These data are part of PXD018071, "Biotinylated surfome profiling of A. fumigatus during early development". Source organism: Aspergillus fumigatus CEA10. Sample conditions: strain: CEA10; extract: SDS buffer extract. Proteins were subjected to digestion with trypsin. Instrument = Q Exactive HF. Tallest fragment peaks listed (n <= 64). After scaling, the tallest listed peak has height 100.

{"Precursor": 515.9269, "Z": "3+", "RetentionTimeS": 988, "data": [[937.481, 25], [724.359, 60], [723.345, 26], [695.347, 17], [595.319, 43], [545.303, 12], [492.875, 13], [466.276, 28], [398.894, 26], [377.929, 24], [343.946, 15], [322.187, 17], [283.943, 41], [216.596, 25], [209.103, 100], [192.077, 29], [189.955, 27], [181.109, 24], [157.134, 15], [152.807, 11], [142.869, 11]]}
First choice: AHLASEGGVEEYRK
Assignment confidence: almost certain
Modifications: none
Calculated mass: 1544.7583 Da
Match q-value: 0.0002
Species: Aspergillus fumigatus
Observed mass: 1544.759 Da
Explained peaks: 209.103: b2, 724.359: y5, 595.319: y4, 466.276: y3, 723.345: b8, 937.481: y8, 181.109: a2, 322.187: b3, 695.347: a8